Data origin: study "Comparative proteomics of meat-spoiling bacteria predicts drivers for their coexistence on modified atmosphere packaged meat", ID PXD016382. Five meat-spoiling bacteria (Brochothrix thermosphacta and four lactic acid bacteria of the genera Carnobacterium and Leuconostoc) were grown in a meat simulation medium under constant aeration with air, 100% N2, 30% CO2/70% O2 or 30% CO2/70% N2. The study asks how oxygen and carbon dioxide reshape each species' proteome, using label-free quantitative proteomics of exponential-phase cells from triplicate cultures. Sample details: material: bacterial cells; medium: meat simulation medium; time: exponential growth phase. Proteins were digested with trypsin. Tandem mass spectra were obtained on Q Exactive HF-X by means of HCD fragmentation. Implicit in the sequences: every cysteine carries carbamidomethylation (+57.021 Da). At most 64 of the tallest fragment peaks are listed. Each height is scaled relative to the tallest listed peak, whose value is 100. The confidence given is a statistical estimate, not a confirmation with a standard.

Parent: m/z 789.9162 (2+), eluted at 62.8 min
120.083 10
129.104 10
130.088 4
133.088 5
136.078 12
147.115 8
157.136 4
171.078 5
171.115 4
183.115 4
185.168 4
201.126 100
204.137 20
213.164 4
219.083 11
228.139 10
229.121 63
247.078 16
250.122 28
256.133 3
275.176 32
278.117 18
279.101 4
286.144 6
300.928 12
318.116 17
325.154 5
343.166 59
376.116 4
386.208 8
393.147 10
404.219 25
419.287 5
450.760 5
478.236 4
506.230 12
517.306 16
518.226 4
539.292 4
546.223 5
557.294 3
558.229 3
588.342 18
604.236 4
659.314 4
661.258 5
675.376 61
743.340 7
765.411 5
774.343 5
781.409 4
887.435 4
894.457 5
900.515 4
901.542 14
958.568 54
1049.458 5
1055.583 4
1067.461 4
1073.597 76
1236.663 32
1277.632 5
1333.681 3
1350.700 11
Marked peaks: a(2) 201.126; y(11) 1073.597; b(2) 229.121; y(7) 675.376; b(3) 343.166; y(10) 958.568; y(3) 275.176; y(12) 1236.663; internal NY-CO 250.122; y(4) 404.219; y(2) 204.137; internal NY 278.117; y(6) 588.342; y(5) 517.306; y(9) 901.542; imm. Y 136.078; b(4) 506.230; y(13) 1350.700; internal NYD 393.147; y(1)-H2O 129.104; internal LN 228.139; y(1) 147.115; y(4)-H2O 386.208; internal DGL 286.144; b(7)-NH3 774.343; b(6)-NH3 661.258; b(3)-H2O 325.154; y(11)-H2O 1055.583; a(4) 478.236; b(5)-NH3 604.236; y(1)-NH3 130.088; internal GL 171.115; internal YD 279.101; p-NH3^2 781.409; y(13)-NH3 1333.681
Match: DLNYDGLLSALEAGK
Confidence: almost certain
Theoretical neutral mass: 1577.7937 Da
Explained intensity: 81%
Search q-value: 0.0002
Observed mass: 1577.818 Da
Stretches of unproven order: D1-L2